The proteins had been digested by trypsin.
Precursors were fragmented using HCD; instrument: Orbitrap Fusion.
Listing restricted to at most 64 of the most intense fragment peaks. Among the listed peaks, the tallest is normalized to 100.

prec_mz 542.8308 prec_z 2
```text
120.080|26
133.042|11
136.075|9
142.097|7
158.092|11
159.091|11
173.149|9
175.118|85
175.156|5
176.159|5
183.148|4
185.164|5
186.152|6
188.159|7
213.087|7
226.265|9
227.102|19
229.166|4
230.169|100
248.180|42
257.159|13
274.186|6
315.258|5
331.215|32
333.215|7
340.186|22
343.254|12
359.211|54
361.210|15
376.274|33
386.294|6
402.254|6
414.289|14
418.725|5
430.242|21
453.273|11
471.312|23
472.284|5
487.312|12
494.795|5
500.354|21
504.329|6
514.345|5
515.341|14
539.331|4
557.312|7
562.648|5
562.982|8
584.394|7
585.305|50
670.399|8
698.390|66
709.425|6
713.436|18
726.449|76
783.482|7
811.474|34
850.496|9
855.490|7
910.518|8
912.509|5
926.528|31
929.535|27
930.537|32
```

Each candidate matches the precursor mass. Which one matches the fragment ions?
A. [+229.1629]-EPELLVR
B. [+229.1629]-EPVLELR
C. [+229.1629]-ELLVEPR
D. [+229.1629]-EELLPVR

Best fit: A
Matched b and y ions stand at 8 for A, 3 for B, 3 for C and 5 for D.

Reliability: secure
Explained peaks:
- intact tag, 230.17
- y1, 175.12
- y6, 726.45
- b4, 698.39
- b1, 359.21
- b3, 585.31
- b5, 811.47
- a1, 331.22
- int PEL, 340.19
- y4, 500.35
- y2-NH3, 257.16
- y1-NH3, 158.09
- a4, 670.40
- a5, 783.48
- a3, 557.31
- y6-NH3, 709.43
- y2, 274.19